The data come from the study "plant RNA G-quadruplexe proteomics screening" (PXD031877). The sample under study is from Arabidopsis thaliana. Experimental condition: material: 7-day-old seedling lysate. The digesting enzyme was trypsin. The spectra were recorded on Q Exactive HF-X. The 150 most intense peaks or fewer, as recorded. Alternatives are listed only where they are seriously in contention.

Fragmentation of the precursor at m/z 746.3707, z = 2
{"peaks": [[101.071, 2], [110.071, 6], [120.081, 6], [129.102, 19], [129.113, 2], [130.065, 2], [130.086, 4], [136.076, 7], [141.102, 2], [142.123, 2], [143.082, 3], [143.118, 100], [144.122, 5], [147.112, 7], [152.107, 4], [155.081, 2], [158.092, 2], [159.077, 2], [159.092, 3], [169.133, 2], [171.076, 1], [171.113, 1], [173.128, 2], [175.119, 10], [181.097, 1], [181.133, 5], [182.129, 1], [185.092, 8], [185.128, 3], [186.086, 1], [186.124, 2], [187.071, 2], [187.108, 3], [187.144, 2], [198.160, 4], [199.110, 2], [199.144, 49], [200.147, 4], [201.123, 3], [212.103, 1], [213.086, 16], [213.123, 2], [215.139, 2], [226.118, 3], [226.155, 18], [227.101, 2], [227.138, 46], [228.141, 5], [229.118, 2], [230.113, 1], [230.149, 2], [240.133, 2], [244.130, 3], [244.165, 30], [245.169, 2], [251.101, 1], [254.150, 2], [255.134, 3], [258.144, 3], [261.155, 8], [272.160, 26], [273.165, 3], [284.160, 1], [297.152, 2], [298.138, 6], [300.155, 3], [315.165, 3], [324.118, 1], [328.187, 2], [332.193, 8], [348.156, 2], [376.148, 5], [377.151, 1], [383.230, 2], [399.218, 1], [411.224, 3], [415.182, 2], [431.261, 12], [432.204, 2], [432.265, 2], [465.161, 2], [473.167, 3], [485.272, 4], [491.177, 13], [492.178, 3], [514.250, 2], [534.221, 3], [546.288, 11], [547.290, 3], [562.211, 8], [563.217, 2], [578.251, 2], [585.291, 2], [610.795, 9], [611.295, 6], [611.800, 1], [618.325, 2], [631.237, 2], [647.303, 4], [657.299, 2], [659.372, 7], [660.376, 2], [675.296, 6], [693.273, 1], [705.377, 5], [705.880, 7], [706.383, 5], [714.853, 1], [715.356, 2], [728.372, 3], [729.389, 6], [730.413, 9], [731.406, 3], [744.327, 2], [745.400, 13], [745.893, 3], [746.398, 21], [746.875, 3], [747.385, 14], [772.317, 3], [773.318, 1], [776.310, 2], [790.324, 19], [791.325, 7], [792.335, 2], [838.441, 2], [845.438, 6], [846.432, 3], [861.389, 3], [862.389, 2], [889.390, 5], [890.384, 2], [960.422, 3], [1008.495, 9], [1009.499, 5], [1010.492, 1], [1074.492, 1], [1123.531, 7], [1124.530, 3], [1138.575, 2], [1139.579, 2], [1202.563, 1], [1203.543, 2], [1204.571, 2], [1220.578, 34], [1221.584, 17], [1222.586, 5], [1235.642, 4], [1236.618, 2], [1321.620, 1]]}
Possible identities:
* (+57.02)-LTPDYDALDVANK	leaning
What each peak is: 143.12 a1, 1220.58 y11, 244.17 a2, 272.16 b2, 129.10 y1-H2O, 1221.58 y11 iso1, 213.09 internal PD, 491.18 internal PDYD, 431.26 y4, 546.29 y5, 1008.50 y9, 610.80 y11++, 730.41 y7, 261.16 y2, 562.21 internal PDYDA, 185.09 internal PD-CO, 332.19 y3, 147.11 y1, 659.37 y6, 136.08 immonium Y, 1123.53 y10, 845.44 y8, 611.30 y11++ iso1, 675.30 internal PDYDAL, 144.12 a1 iso1, 376.15 internal PDY, 1009.50 y9 iso1, 1222.59 y11 iso2, 130.09 y1-NH3, 647.30 b5, 1124.53 y10 iso1, 244.13 y2-NH3, 273.17 b2 iso1, 300.16 internal DAL, 201.12 internal LD-CO, 492.18 internal PDYD iso1, 185.13 internal AL, 547.29 y5 iso1, 315.17 y3-NH3, 1203.54 y11-NH3, 245.17 a2 iso1, 415.18 internal DALD, 660.38 y6 iso1, 229.12 internal LD, 254.15 b2-H2O, 432.27 y4 iso1, 199.11 internal TP, 158.09 internal AN-CO, 744.33 b6-H2O, 465.16 internal DYDA, 159.08 internal DA-CO, 328.19 internal LDV, 563.22 internal PDYDA iso1, 187.07 internal DA, 1321.62 y12, 611.80 y11++ iso2, 171.11 b1, 1202.56 y11-H2O, 186.09 internal AN, 181.10 internal TP-H2O, 377.15 internal PDY iso1